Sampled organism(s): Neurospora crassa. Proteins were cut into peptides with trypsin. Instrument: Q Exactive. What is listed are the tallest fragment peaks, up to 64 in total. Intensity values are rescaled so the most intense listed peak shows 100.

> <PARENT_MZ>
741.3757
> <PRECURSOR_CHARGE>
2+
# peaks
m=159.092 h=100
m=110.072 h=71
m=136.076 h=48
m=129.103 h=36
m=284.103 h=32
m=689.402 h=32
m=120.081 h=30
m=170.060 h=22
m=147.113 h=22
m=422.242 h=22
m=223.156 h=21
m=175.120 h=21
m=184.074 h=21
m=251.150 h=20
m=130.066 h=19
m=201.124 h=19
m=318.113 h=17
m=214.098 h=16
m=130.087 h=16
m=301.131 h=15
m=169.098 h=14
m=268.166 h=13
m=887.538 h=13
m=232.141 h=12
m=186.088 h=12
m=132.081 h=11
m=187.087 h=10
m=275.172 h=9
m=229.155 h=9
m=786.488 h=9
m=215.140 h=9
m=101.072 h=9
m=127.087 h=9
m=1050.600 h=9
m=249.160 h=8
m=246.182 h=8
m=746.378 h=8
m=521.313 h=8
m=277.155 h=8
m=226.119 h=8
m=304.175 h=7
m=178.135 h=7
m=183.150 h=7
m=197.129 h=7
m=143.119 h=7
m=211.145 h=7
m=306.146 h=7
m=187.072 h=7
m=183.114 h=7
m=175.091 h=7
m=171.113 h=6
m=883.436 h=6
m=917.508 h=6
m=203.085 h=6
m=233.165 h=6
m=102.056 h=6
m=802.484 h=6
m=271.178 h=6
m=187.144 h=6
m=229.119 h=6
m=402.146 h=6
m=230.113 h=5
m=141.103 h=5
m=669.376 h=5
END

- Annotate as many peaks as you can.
  y1	147.113
y3	275.172
y4	422.242
y5	521.313
y7	689.402
y8	802.484
y9	917.508
b2	301.131
y1-H2O	129.103
y1-NH3	130.087
y2-NH3	201.124
b2-NH3	284.103
PAV internal	268.166
imm. F	120.081
imm. Y	136.076
imm. W	159.092

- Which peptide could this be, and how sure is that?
  WNYTDIPAVFGAK (confidence 99%)